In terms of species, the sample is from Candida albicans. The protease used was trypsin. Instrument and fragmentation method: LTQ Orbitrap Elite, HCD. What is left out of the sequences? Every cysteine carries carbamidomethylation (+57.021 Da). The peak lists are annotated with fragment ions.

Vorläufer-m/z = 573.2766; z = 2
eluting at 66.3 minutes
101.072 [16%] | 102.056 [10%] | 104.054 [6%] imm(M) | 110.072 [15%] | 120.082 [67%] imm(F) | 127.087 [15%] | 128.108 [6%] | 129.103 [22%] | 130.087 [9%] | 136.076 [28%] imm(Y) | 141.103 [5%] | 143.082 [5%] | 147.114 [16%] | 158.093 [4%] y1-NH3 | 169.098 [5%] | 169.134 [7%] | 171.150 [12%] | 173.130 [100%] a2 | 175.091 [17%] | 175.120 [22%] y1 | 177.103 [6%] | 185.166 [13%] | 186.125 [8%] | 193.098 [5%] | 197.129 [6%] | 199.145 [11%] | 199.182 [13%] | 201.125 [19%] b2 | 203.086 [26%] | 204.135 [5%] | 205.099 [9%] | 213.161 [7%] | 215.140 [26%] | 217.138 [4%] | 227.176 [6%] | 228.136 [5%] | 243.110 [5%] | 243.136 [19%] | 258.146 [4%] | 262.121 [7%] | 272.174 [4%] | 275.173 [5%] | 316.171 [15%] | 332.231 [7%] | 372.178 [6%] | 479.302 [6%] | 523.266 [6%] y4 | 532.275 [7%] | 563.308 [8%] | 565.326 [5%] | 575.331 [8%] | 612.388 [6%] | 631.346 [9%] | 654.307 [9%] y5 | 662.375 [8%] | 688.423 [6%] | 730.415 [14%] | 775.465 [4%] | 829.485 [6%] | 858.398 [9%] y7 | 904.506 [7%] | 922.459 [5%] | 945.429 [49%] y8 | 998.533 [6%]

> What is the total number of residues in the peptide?
A total of 10 residues.

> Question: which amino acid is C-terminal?
R, that is, arginine.

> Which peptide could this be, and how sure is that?
TVSGFMNYAR (0.99)
Probable second peptide in the scan: AMLVVVEQAGK (2+, m/z 572.83): y1 (147.114) | b2 (203.086) | y2 (204.135) | y3 (275.173) | b3 (316.171) | y5 (532.275) | y6 (631.346) | y7 (730.415) | y8 (829.485)